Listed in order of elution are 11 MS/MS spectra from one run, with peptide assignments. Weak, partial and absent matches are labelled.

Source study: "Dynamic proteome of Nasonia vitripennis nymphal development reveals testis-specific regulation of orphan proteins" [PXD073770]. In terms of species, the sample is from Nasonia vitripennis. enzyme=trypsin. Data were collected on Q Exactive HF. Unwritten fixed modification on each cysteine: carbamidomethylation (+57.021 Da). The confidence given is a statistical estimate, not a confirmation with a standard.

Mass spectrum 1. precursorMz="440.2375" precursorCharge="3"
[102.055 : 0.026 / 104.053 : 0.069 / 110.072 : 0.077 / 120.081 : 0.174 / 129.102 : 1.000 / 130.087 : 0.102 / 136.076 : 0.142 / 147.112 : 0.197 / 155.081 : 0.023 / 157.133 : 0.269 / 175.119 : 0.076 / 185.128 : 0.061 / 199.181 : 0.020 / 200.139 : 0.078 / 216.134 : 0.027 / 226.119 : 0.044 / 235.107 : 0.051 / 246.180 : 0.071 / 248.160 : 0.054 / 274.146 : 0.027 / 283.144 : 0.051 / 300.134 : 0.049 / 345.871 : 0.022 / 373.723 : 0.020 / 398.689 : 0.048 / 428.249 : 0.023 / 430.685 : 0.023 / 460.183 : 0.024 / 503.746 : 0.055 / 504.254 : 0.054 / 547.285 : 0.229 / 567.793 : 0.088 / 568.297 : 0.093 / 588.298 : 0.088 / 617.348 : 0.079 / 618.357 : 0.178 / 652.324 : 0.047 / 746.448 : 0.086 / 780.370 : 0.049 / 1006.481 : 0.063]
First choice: ALKDESKPW(+15.99)TK (fair, 70%)
Measured neutral mass: 1317.691 Da
Labelled peaks:
147.112	y1 +K
248.160	y2 +T
547.285	y4 +PW(+15.99)
274.146	y4²⁺
1006.481	y8
503.746	y8²⁺
567.793	y9²⁺ +K
185.128	b2 +AL
428.249	b4 +KD
129.102	y1-H2O
130.087	y1-NH3
157.133	a2
102.055	Imm-E
568.297	y9²⁺ 13C

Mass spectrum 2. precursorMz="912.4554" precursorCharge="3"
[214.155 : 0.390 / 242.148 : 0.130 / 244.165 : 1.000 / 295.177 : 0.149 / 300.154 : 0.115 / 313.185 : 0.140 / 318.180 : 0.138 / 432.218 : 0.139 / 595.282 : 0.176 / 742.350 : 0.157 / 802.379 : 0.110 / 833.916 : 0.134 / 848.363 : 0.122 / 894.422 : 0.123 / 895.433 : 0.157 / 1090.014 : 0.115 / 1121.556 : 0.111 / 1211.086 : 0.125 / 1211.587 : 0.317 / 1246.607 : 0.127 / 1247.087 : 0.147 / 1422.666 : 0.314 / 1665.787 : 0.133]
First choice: QIAPSQESVQPTTSSSYVNQNKDPK as its M+2 isotope (tentative, 60%)
Measured neutral mass: 2734.344 Da (M+2 peak)
Labelled peaks:
244.165	y2 +PK
1665.787	y15
1211.086	y22²⁺
1246.607	y23²⁺ +A
242.148	b2 +QI
313.185	b3 +A
295.177	b3-H2O
214.155	a2
300.154	internal PTT
1211.587	y22²⁺ 13C

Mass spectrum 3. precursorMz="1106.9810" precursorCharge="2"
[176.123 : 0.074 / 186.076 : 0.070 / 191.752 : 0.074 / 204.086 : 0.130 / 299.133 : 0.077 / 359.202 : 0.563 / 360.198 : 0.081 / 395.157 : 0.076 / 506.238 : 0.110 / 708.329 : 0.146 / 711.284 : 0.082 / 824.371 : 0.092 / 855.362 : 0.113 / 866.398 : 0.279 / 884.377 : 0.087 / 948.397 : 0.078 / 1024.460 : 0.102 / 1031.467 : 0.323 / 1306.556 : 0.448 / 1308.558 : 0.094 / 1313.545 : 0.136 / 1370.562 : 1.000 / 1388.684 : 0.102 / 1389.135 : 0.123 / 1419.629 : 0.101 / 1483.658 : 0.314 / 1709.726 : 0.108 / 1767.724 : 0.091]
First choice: ASSAEGPEIGCESASATTM(+15.99)PSR as its M+1 isotope (good, 90%)
Measured neutral mass: 2211.947 Da (M+1 peak)
Labelled peaks:
359.202	y3 +PSR
506.238	y4 +M(+15.99)
708.329	y6 +TT
866.398	y8 +SA
1024.460	y10 +SA
1313.545	y12 +CE
1370.562	y13 +G
1483.658	y14 +I
1709.726	y16 +PE
855.362	y16²⁺
948.397	y18²⁺ +EG
1306.556	y13-CH4SO
299.133	b4-H2O
711.284	b8-H2O
824.371	b9-H2O

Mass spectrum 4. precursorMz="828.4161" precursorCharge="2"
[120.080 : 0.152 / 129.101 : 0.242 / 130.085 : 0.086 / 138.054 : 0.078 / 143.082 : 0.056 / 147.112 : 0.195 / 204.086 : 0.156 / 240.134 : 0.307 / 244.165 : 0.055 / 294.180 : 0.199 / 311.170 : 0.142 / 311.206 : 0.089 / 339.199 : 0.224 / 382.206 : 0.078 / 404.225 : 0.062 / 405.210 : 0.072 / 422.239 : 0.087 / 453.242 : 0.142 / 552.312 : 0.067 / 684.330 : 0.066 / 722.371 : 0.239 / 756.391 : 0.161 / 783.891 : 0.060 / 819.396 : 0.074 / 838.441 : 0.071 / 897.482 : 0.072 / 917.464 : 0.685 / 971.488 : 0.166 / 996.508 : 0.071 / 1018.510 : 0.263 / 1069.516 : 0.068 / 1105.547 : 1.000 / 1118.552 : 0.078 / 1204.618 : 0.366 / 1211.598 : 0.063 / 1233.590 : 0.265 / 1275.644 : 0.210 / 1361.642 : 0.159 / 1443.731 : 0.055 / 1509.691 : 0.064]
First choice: TRQELQSQFDQFK as its M+1 isotope (firm, 99%)
Measured neutral mass: 1654.818 Da (M+1 peak)
Labelled peaks:
147.112	y1 +K
294.180	y2 +F
422.239	y3 +Q
684.330	y5 +FD
756.391	b6
971.488	b8 +SQ
1118.552	b9 +F
1233.590	b10 +D
1361.642	b11 +Q
129.101	y1-H2O
130.085	y1-NH3
404.225	y3-H2O
405.210	y3-NH3
819.396	precursor-NH3²⁺
120.080	Imm-F

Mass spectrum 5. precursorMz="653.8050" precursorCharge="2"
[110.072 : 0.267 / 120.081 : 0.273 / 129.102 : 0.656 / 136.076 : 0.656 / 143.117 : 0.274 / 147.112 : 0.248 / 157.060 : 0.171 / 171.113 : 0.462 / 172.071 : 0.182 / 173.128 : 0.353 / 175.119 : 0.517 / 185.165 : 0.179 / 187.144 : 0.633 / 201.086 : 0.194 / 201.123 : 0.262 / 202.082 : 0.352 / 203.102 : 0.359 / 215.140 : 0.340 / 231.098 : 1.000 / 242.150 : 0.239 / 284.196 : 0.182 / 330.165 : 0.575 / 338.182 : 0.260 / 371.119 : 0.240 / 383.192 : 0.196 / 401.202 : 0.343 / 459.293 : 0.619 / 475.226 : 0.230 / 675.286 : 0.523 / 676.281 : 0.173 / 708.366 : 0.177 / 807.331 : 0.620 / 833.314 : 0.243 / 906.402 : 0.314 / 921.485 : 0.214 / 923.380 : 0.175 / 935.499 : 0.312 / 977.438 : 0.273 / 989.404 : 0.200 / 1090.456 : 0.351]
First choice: TEVAVGGW(+31.99)GEGGR (good, 85%)
Measured neutral mass: 1305.595 Da
Labelled peaks:
175.119	y1 +R
475.226	y5
807.331	y8 +GGW(+31.99)
906.402	y9 +V
977.438	y10 +A
231.098	b2 +TE
330.165	b3 +V
401.202	b4 +A
675.286	y6-H2O
383.192	b4-H2O
203.102	a2

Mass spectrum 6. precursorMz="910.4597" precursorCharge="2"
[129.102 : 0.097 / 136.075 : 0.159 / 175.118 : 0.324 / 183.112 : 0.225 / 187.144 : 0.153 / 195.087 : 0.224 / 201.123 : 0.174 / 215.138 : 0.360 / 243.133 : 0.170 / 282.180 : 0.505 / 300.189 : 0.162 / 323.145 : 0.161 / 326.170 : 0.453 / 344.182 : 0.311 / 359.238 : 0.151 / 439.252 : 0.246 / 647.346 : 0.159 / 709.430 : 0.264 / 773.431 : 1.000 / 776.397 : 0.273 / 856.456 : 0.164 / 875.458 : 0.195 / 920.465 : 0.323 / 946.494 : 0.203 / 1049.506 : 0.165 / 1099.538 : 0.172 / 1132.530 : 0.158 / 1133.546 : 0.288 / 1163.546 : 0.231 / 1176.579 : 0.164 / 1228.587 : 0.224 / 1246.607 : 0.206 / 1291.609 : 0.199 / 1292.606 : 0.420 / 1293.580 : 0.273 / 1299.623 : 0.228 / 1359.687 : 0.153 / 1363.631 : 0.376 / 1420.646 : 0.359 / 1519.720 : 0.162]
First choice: VTVVEDTEAVEVCGALK as its M+1 isotope (firm, 99%)
Measured neutral mass: 1818.905 Da (M+1 peak)
Labelled peaks:
647.346	y6
776.397	y7 +E
875.458	y8 +V
946.494	y9 +A
1176.579	y11 +TE
1291.609	y12 +D
1420.646	y13 +E
1519.720	y14 +V
201.123	b2 +VT
300.189	b3 +V
129.102	y1-H2O
183.112	b2-H2O
282.180	b3-H2O
1292.606	y12 13C

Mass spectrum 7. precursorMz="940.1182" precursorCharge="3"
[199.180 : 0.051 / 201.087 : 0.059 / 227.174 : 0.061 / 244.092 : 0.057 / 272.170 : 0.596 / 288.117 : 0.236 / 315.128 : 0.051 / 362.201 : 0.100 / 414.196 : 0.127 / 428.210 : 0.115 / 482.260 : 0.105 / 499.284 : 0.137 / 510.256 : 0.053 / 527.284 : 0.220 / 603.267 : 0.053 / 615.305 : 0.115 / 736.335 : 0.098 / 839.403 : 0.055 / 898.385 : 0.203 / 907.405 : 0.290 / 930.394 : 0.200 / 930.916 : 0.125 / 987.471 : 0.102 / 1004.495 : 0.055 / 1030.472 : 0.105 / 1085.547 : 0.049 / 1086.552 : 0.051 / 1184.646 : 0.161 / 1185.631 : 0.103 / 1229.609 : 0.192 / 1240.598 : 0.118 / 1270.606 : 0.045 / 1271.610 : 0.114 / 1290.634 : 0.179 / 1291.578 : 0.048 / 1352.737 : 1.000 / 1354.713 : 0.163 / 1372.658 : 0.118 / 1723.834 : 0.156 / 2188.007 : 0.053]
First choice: SAEAPSDIWHPAEVSPIADLQSEDPR as its M+1 isotope (good, 90%)
Measured neutral mass: 2817.333 Da (M+1 peak)
Labelled peaks:
272.170	y2 +PR
603.267	y5 +SED
1030.472	y9
1240.598	y11 +PI
1723.834	y16
288.117	b3 +SAE
414.196	y7-NH3²⁺
428.210	internal ADLQ
736.335	internal PSDIWH

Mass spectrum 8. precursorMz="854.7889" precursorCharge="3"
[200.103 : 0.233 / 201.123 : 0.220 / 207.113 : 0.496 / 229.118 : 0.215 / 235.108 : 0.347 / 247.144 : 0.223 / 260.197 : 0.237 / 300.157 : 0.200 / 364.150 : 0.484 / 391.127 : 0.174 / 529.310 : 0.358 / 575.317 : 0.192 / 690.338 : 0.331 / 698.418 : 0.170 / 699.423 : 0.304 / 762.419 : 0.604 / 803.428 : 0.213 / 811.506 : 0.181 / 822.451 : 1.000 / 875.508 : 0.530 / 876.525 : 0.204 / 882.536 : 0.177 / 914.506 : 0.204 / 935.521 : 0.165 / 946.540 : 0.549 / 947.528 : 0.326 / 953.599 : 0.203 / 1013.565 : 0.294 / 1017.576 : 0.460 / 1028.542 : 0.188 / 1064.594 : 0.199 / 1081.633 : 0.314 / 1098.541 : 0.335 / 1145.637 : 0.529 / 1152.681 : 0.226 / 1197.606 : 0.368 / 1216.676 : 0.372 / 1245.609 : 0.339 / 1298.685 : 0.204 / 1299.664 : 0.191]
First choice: IKNDEALENAFVAGAAALNM(+15.99)LQLK as its M+2 isotope (good, 90%)
Measured neutral mass: 2561.345 Da (M+2 peak)
Labelled peaks:
260.197	y2 +LK
762.419	y6
875.508	y7 +L
946.540	y8 +A
1017.576	y9 +A
1145.637	y11 +GA
1216.676	y12 +A
1098.541	b10
1245.609	b11 +F
698.418	y6-CH4SO
811.506	y7-CH4SO
882.536	y8-CH4SO
1081.633	y11-CH4SO
1152.681	y12-CH4SO
200.103	internal AGA
699.423	y6-CH4SO 13C

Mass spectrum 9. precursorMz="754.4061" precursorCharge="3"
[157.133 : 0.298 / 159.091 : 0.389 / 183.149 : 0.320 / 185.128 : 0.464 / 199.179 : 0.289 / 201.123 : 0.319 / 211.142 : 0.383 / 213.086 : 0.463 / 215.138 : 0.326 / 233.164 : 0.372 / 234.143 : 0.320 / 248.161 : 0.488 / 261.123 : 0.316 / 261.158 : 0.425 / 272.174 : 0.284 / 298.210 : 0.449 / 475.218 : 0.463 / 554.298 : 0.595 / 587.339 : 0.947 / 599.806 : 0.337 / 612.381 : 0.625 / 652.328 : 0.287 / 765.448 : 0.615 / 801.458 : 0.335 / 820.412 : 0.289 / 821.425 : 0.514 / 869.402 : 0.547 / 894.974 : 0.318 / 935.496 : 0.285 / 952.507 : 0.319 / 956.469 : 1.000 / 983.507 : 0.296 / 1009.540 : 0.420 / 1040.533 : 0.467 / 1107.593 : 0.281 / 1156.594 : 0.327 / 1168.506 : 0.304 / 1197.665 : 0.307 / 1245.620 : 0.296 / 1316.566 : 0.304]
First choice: no peptide assigned
Measured neutral mass: 2260.196 Da

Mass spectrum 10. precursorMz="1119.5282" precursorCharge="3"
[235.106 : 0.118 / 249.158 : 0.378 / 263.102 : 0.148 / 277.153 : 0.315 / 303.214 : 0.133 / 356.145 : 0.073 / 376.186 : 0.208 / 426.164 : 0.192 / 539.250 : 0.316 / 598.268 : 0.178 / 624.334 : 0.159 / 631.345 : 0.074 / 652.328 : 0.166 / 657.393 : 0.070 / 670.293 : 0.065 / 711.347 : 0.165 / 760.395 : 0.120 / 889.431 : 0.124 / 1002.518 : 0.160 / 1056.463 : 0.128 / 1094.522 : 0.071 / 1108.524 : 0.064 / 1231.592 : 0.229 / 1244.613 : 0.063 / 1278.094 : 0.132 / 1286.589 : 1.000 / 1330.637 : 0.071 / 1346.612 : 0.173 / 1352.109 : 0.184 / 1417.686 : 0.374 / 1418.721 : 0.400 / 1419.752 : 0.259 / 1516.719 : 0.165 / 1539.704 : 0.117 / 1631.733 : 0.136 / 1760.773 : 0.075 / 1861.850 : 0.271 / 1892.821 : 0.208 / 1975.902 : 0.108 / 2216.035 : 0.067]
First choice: LYFDLMPEELEITEDVADNDLEEGAAEKR as its M+2 isotope (firm, 99%)
Measured neutral mass: 3355.563 Da (M+2 peak)
Labelled peaks:
303.214	y2 +KR
631.345	y6
760.395	y7 +E
889.431	y8 +E
1002.518	y9 +L
1231.592	y11 +ND
1346.612	y12 +D
1516.719	y14 +VA
1631.733	y15 +D
1760.773	y16 +E
1861.850	y17 +T
1286.589	y23²⁺
1352.109	y24²⁺ +M
1539.704	y27²⁺ +FDL
277.153	b2 +LY
539.250	b4 +FD
652.328	b5 +L
1278.094	y23-NH3²⁺
249.158	a2
624.334	a5
235.106	internal FD-CO
263.102	internal FD
356.145	internal PEE
376.186	internal FDL
426.164	internal YFD
598.268	internal PEELE

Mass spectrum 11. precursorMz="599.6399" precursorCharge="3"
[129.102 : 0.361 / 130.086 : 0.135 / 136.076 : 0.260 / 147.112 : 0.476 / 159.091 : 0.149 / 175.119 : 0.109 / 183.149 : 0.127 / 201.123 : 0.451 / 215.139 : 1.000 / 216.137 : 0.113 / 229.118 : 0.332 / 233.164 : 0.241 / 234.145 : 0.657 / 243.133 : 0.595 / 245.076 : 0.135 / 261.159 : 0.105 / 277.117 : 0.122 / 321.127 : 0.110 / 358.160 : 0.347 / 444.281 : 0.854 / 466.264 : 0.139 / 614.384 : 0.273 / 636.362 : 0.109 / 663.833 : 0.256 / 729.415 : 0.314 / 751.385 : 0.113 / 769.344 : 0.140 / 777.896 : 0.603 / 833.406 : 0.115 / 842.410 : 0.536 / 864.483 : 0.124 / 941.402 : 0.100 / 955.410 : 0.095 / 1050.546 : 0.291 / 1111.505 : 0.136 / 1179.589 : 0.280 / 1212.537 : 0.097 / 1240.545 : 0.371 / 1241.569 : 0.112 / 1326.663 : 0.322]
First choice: IEDIFEWIDGIPLSK, carrying a sodium ion in place of a proton (+21.982 Da) at an undetermined site (good, 90%)
Measured neutral mass: 1795.898 Da
Labelled peaks:
147.112	y1 +K
234.145	y2 +S
444.281	y4 +PL
614.384	y6 +GI
751.385	y7 +D(+21.98)
864.483	y8 +I
1050.546	y9 +W
1179.589	y10 +E
1326.663	y11 +F
663.833	y11²⁺
777.896	y13²⁺ +DI
842.410	y14²⁺ +E
243.133	b2 +IE
358.160	b3 +D
1240.545	b10
129.102	y1-H2O
130.086	y1-NH3
216.137	y2-H2O
833.406	y14-H2O²⁺
215.139	a2
201.123	internal LS
229.118	internal DI
233.164	internal IF-CO
245.076	internal ED
261.159	internal IF
277.117	internal FE
159.091	Imm-W